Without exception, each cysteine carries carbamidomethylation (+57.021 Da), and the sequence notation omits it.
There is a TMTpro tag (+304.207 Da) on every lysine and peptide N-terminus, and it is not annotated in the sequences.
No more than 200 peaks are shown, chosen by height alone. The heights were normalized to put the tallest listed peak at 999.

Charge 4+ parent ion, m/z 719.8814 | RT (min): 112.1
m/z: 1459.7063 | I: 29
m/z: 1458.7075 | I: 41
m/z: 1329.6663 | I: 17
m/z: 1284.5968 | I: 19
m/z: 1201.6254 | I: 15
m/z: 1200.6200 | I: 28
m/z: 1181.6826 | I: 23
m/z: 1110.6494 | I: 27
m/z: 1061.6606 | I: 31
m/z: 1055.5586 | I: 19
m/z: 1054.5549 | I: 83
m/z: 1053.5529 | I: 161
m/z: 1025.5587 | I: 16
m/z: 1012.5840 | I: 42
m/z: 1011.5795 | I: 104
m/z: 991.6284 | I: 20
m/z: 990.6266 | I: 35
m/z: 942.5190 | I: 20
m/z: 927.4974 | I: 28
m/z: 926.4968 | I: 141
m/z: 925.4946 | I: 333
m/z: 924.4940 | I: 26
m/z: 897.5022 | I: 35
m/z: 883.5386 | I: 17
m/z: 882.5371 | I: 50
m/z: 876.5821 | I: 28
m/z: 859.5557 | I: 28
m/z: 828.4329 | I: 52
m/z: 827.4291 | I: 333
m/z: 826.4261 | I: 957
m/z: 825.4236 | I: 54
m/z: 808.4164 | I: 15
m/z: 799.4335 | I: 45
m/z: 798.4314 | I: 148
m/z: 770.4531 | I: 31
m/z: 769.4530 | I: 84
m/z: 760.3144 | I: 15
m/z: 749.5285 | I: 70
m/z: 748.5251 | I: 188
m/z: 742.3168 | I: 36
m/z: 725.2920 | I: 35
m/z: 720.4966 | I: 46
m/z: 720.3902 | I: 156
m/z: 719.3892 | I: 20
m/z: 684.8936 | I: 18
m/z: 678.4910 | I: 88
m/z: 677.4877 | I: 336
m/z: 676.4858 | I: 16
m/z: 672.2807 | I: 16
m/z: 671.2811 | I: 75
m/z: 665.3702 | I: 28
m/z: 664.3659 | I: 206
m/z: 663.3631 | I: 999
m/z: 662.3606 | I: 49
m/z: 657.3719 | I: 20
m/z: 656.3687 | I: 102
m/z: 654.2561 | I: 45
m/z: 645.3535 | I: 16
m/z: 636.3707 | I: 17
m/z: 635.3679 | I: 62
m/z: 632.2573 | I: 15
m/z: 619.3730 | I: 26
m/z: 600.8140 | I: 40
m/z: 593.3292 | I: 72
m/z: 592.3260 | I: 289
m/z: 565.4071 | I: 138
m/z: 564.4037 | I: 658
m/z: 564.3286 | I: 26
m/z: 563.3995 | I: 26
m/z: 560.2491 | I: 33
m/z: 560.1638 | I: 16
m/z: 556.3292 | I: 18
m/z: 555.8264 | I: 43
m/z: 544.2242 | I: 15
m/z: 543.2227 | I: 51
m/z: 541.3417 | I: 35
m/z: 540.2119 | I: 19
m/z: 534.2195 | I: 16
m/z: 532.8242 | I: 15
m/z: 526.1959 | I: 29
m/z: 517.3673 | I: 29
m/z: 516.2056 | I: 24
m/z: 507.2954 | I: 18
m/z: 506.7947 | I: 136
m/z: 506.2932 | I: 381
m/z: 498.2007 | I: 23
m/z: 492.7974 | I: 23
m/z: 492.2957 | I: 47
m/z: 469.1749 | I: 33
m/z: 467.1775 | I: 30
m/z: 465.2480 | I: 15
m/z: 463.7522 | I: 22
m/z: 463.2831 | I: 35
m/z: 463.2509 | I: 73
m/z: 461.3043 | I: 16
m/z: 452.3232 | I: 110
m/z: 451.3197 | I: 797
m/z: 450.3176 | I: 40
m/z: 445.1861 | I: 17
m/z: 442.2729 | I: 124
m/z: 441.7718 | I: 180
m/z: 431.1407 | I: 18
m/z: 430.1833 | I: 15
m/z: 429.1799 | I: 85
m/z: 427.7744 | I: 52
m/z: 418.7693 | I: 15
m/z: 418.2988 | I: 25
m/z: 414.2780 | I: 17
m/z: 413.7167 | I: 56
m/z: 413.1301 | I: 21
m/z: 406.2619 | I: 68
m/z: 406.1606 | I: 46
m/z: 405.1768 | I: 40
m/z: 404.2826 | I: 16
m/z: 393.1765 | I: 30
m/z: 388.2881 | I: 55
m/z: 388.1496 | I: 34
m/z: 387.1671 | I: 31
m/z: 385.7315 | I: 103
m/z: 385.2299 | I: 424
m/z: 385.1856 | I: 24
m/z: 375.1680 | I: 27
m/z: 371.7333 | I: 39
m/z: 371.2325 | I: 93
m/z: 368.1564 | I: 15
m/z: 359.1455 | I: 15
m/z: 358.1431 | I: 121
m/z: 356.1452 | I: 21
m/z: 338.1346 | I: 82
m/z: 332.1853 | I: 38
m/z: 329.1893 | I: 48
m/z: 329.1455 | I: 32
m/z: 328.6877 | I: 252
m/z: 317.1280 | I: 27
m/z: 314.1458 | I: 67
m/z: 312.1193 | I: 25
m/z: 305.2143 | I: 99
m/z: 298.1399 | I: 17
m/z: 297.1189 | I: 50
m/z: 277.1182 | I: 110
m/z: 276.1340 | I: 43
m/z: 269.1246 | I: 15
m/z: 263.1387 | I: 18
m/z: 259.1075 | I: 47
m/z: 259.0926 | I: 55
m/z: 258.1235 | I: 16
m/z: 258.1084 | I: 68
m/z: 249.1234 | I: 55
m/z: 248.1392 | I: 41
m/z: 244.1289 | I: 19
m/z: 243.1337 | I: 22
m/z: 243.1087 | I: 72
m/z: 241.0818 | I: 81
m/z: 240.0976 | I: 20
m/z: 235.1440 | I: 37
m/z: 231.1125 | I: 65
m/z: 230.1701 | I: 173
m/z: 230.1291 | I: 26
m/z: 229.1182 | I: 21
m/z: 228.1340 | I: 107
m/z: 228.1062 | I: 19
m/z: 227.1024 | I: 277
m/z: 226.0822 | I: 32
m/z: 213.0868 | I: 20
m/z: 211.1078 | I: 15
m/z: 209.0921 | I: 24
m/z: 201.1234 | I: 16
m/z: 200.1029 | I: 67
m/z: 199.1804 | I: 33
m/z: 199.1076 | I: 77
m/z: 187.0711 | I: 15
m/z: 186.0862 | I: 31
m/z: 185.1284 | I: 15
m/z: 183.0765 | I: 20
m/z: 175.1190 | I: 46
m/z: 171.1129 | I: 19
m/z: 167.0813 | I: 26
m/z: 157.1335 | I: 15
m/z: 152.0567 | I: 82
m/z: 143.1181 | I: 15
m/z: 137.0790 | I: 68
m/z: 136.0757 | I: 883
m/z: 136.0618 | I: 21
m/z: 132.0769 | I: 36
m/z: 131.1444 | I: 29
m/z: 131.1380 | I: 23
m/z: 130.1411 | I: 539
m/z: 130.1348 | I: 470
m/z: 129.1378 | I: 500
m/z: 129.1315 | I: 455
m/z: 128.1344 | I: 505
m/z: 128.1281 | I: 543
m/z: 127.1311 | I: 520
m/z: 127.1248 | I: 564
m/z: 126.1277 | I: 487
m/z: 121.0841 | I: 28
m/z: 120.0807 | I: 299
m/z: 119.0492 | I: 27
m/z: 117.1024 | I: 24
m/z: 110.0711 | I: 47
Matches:
1) TGEAYVQFEEPEMANQALLK (prob. 0.99)
Formula: C116[13C]14H204N26[15N]4O40S; Error: +1.5 ppm; Explained intensity: 75%; Cleavages seen: 17 of 19; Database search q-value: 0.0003; From protein: G-rich sequence factor 1 (GRSF1, Q12849); Location: 290-309
Annotation:
m/z 120.0807: F immonium
m/z 121.0841: F immonium 13C
m/z 126.1277: tag reporter
m/z 127.1248: tag reporter
m/z 127.1311: tag reporter
m/z 128.1281: tag reporter
m/z 128.1344: tag reporter
m/z 129.1315: tag reporter
m/z 129.1378: tag reporter
m/z 130.1348: tag reporter
m/z 130.1411: tag reporter
m/z 131.1380: tag reporter
m/z 131.1444: tag reporter
m/z 136.0757: Y immonium
m/z 137.0790: Y immonium 13C
m/z 157.1335: AL-CO internal
m/z 185.1284: AL internal
m/z 186.0862: AN internal
m/z 187.0711: GE internal
m/z 199.1076: EP-CO internal
m/z 200.1029: QA internal
m/z 209.0921: EP-H2O internal
m/z 227.1024: EP internal
m/z 228.1062: EP internal 13C
m/z 228.1340: VQ internal
m/z 235.1440: YV-CO internal
m/z 240.0976: GEA-H2O internal
m/z 241.0818: EE-H2O internal
m/z 243.1087: NQ internal
m/z 248.1392: QF-CO internal
m/z 249.1234: FE-CO internal
m/z 258.1084: GEA internal
m/z 259.0926: EE internal
m/z 259.1075: FE-H2O internal
m/z 263.1387: YV internal
m/z 276.1340: QF internal
m/z 277.1182: FE internal
m/z 305.2143: whole tag
m/z 314.1458: ANQ internal
m/z 317.1280: MAN internal
m/z 338.1346: EEP-H2O internal
m/z 356.1452: EEP internal
m/z 358.1431: PEM internal
m/z 359.1455: PEM internal 13C
m/z 385.1856: ANQA internal
m/z 387.1671: QFE-H2O internal
m/z 388.1496: FEE-H2O internal
m/z 405.1768: QFE internal
m/z 406.1606: FEE internal
m/z 406.2619: b1
m/z 429.1799: PEMA internal
m/z 430.1833: PEMA internal 13C
m/z 445.1861: MANQ internal
m/z 451.3197: y1
m/z 452.3232: y1 13C
m/z 463.2831: b2
m/z 534.2195: QFEE internal
m/z 543.2227: PEMAN internal
m/z 544.2242: PEMAN internal 13C
m/z 564.3286: a3
m/z 564.4037: y2
m/z 565.4071: y2 13C
m/z 592.3260: b3
m/z 593.3292: b3 13C
m/z 635.3679: a4
m/z 636.3707: a4 13C
m/z 645.3535: b4-H2O
m/z 663.3631: b4
m/z 664.3659: b4 13C
m/z 665.3702: b4 13C2
m/z 671.2811: PEMANQ internal
m/z 672.2807: PEMANQ internal 13C
m/z 677.4877: y3
m/z 678.4910: y3 13C
m/z 748.5251: y4
m/z 749.5285: y4 13C
m/z 798.4314: a5
m/z 799.4335: a5 13C
m/z 808.4164: b5-H2O
m/z 826.4261: b5
m/z 827.4291: b5 13C
m/z 828.4329: b5 13C2
m/z 859.5557: y5-NH3
m/z 876.5821: y5
m/z 897.5022: a6
m/z 925.4946: b6
m/z 926.4968: b6 13C
m/z 927.4974: b6 13C2
m/z 990.6266: y6
m/z 991.6284: y6 13C
m/z 1025.5587: a7
m/z 1053.5529: b7
m/z 1054.5549: b7 13C
m/z 1055.5586: b7 13C2
m/z 1061.6606: y7
m/z 1200.6200: b8
m/z 1201.6254: b8 13C
m/z 1329.6663: b9
m/z 1458.7075: b10
m/z 1459.7063: b10 13C

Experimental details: Sample origin: Homo sapiens. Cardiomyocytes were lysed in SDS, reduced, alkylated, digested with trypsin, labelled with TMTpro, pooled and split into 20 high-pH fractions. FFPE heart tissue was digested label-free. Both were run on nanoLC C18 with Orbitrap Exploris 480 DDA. Enzyme: trypsin. Spectra from Orbitrap Exploris 480, fragmentation method HCD.